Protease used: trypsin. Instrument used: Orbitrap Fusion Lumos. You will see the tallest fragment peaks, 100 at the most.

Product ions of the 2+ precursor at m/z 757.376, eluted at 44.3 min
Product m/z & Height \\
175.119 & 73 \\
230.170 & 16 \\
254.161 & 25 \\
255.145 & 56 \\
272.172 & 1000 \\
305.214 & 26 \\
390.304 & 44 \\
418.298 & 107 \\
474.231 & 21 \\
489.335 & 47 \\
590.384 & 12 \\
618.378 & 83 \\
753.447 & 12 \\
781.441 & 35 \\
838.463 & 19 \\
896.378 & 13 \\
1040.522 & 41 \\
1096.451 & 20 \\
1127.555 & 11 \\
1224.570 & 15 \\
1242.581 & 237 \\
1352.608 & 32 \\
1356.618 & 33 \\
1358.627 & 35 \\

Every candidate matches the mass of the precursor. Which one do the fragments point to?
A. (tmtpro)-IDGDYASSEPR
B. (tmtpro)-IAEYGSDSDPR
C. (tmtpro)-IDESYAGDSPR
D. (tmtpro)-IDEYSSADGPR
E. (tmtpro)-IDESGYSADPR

B fits best.

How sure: firm
Assignments: 272.172 y2 | 1242.581 b9 | 418.298 b1 | 618.378 b3 | 175.119 y1 | 255.145 y2-NH3 | 489.335 b2 | 390.304 a1 | 1040.522 b7 | 781.441 b4 | 305.214 whole tag | 254.161 y2-H2O | 474.231 y4 | 1096.451 y10 | 838.463 b5 | 1224.570 b9-H2O | 896.378 y8 | 753.447 a4 | 590.384 a3 | 1127.555 b8